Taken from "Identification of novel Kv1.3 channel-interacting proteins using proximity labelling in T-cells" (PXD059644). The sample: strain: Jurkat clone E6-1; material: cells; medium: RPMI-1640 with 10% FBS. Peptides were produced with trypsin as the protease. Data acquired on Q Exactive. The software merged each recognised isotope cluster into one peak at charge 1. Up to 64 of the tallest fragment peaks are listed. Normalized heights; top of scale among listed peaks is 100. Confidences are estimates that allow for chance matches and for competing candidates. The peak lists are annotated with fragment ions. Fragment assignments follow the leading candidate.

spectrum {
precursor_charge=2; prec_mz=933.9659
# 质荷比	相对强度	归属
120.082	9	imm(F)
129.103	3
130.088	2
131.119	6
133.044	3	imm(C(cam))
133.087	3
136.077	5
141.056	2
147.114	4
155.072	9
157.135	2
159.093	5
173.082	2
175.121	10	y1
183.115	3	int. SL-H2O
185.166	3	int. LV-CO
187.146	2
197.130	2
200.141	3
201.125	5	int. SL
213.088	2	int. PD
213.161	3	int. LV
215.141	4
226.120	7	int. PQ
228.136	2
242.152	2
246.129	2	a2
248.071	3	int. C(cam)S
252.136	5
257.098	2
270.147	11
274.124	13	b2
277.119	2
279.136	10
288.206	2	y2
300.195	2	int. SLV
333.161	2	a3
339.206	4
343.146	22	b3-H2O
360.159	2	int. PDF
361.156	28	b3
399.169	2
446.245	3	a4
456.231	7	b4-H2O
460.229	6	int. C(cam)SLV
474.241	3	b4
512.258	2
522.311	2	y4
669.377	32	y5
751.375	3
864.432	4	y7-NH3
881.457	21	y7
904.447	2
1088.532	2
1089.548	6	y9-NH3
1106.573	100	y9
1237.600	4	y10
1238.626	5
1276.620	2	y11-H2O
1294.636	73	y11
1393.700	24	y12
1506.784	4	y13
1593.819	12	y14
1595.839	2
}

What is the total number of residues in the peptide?
16 residues in total.

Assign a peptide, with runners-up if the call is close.
* IC(cam)SLVGMPQPDFSFLR - 99%

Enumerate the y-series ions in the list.
y1, y2, y4, y5, y7, y9, y10, y11, y12, y13 and y14.

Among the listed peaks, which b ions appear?
b2, b3 and b4.